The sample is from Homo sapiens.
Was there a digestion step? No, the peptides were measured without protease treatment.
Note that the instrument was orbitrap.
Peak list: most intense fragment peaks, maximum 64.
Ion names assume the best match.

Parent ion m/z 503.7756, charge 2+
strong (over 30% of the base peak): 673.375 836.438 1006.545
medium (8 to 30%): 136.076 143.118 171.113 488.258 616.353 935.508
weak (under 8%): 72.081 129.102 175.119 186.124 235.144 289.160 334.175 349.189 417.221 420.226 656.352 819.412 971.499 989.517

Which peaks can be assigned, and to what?
72.081 is Imm-V, 136.076 is Imm-Y, 143.118 is a2, 171.113 is b2, 175.119 is y1, 186.124 is internal GK, 289.160 is y2, 334.175 is b3, 349.189 is internal YGK, 417.221 is y3, 420.226 is internal YGKA, 488.258 is y4, 616.353 is y5, 656.352 is y6-NH3, 673.375 is y6, 819.412 is y7-NH3, 836.438 is y7, 935.508 is y8, 1006.545 is precursor

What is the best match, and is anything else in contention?
AVYGKAQNR, probability 99%